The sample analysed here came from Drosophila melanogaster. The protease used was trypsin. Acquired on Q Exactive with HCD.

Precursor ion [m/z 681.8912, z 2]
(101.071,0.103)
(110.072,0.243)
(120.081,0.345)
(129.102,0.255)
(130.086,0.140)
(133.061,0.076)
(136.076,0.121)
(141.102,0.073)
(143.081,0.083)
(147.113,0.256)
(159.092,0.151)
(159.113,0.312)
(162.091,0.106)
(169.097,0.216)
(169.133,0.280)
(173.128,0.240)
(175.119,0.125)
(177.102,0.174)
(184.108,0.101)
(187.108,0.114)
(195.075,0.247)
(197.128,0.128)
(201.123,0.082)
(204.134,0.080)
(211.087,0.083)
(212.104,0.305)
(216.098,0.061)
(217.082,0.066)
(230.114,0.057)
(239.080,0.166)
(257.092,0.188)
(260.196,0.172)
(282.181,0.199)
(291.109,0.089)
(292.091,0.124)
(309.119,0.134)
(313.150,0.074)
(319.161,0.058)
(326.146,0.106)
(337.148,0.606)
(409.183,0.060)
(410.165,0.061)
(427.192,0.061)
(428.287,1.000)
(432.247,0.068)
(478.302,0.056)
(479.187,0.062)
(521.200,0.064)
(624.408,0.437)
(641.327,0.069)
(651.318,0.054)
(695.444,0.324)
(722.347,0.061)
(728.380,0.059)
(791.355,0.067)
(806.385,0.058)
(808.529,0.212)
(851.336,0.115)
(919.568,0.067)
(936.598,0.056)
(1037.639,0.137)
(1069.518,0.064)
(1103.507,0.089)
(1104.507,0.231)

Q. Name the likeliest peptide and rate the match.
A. NPNTQLAPVPALK (99%)

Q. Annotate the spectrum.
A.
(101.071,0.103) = imm Q
(110.072,0.243) = n/a
(120.081,0.345) = n/a
(129.102,0.255) = y1-H2O+
(130.086,0.140) = y1-NH3+
(133.061,0.076) = n/a
(136.076,0.121) = n/a
(141.102,0.073) = n/a
(143.081,0.083) = n/a
(147.113,0.256) = y1+
(159.092,0.151) = n/a
(159.113,0.312) = n/a
(162.091,0.106) = n/a
(169.097,0.216) = n/a
(169.133,0.280) = n/a
(173.128,0.240) = n/a
(175.119,0.125) = n/a
(177.102,0.174) = n/a
(184.108,0.101) = a2+
(187.108,0.114) = n/a
(195.075,0.247) = b2-NH3+
(197.128,0.128) = n/a
(201.123,0.082) = n/a
(204.134,0.080) = n/a
(211.087,0.083) = n/a
(212.104,0.305) = b2+
(216.098,0.061) = n/a
(217.082,0.066) = n/a
(230.114,0.057) = n/a
(239.080,0.166) = n/a
(257.092,0.188) = n/a
(260.196,0.172) = y2+
(282.181,0.199) = int(LAP)
(291.109,0.089) = n/a
(292.091,0.124) = n/a
(309.119,0.134) = b3-NH3+
(313.150,0.074) = int(PNT)
(319.161,0.058) = n/a
(326.146,0.106) = b3+
(337.148,0.606) = n/a
(409.183,0.060) = b4-H2O+
(410.165,0.061) = b4-NH3+
(427.192,0.061) = b4+
(428.287,1.000) = y4+
(432.247,0.068) = n/a
(478.302,0.056) = int(PVPAL)
(479.187,0.062) = n/a
(521.200,0.064) = n/a
(624.408,0.437) = y6+
(641.327,0.069) = n/a
(651.318,0.054) = n/a
(695.444,0.324) = y7+
(722.347,0.061) = b7-NH3+
(728.380,0.059) = n/a
(791.355,0.067) = n/a
(806.385,0.058) = n/a
(808.529,0.212) = y8+
(851.336,0.115) = n/a
(919.568,0.067) = y9-NH3+
(936.598,0.056) = n/a
(1037.639,0.137) = y10+
(1069.518,0.064) = n/a
(1103.507,0.089) = n/a
(1104.507,0.231) = n/a